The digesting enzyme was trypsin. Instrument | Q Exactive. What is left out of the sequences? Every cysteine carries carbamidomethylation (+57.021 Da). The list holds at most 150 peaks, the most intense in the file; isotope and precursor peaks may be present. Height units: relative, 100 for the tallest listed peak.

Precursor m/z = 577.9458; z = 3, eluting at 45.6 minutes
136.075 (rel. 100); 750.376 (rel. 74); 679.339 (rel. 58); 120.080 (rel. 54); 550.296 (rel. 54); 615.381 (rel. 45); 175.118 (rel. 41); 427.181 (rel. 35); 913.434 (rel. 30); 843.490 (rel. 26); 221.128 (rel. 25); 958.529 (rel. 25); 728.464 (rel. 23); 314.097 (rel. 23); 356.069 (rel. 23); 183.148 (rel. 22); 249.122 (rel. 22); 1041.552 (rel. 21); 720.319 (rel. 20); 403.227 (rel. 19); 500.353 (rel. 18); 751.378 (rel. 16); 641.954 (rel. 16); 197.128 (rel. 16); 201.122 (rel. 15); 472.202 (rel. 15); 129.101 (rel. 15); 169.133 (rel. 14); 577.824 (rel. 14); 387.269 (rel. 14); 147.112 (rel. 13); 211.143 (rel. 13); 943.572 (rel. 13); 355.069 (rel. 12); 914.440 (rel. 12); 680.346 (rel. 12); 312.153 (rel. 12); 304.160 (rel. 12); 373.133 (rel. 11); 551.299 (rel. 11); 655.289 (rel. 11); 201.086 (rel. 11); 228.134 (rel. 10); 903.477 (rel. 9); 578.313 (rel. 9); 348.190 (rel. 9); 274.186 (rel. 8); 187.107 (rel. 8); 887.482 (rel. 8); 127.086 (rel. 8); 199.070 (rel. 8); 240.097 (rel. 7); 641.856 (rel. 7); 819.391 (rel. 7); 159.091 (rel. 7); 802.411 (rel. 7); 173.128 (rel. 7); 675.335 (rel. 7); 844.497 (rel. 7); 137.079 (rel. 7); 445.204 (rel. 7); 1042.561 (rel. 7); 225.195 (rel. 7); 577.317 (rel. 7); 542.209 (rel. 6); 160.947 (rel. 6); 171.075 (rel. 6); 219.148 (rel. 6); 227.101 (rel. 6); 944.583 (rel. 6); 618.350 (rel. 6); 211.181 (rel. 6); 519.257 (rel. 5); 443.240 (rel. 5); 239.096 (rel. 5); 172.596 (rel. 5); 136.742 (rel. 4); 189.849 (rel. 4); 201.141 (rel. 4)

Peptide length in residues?
It has 14 residues.

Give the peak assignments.
y(1) +R = 175.118; y(2) +E = 304.160; y(3) +V = 403.227; y(4) +F = 550.296; y(5) +E = 679.339; y(6) +A = 750.376; y(7) +Y = 913.434; b(2) +TF = 249.122; b(3) +V = 348.190; b(6) +QED = 720.319; b(7) +V = 819.391; a(2) = 221.128; int AE = 201.086; int VQ = 228.134; int QED = 373.133; int VQED = 472.202; imm F = 120.080; imm Y = 136.075; imm Y 13C = 137.079; y(4) 13C = 551.299; y(5) 13C = 680.346; y(6) 13C = 751.378; y(7) 13C = 914.440

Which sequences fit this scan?
TFVQEDVYAEFVER
Chance of being right: 0.99

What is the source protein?
aldehyde dehydrogenase (NAD(+)) (A0A8C0TF64), residues 440 to 453 (not unique: other genes encoding it, 2).

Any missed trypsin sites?
Zero.